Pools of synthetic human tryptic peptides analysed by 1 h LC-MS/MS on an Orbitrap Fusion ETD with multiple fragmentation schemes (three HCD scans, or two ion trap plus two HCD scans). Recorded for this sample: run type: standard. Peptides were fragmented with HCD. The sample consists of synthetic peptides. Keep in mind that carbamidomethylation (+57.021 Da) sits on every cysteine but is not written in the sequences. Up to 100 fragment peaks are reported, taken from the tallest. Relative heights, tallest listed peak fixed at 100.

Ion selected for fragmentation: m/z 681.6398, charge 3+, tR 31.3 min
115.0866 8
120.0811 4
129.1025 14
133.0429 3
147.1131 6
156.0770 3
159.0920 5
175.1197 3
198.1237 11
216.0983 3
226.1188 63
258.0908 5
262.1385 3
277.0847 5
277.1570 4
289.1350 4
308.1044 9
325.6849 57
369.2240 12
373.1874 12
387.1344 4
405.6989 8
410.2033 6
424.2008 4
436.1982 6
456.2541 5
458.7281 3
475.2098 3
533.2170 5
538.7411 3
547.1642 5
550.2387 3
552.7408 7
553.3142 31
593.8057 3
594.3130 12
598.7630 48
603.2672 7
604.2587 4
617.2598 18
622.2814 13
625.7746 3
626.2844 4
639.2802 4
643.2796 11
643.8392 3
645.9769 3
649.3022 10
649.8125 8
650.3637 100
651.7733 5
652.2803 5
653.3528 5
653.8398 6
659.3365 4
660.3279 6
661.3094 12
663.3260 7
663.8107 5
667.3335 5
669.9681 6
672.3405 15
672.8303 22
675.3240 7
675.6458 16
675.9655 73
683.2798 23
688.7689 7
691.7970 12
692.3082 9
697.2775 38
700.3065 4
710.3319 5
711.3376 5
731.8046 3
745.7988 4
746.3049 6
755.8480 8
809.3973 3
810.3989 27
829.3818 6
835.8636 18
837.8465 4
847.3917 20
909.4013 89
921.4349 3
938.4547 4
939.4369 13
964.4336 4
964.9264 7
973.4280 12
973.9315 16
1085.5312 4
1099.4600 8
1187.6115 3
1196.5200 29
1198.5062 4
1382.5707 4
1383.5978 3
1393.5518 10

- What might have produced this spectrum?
  1. PQFCKWPCECPPSPPR	secure, 99%

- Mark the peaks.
    175.12 y(1)
  369.22 y(3)
  456.25 y(4)
  553.31 y(5)
  277.16 y(5)^2
  650.36 y(6)
  325.68 y(6)^2
  810.40 y(7)
  405.70 y(7)^2
  939.44 y(8)
  1099.46 y(9)
  550.24 y(9)^2
  1196.52 y(10)
  598.76 y(10)^2
  691.80 y(11)^2
  755.85 y(12)^2
  835.86 y(13)^2
  909.40 y(14)^2
  973.43 y(15)^2
  226.12 b(2)
  373.19 b(3)
  533.22 b(4)
  661.31 b(5)
  847.39 b(6)
  424.20 b(6)^2
  552.74 b(8)^2
  617.26 b(9)^2
  1393.55 b(10)
  697.28 b(10)^2
  745.80 b(11)^2
  837.85 b(13)^2
  921.43 y(8)-18
  683.28 y(11)-17^2
  964.43 y(15)-18^2
  964.93 y(15)-17^2
  829.38 b(6)-18
  688.77 b(10)-17^2
  198.12 a(2)
  675.65 precursor-18^3
  675.97 precursor-17^3
  258.09 PC internal
  289.14 CK internal
  308.10 FC internal
  387.13 PCE internal
  436.20 FCK internal
  475.21 CKW internal
  547.16 PCEC internal
  622.28 FCKW internal
  120.08 imm F
  133.04 imm C(cam)
  159.09 imm W
  746.30 b(11)^2 M+1
  973.93 y(15)^2 M+1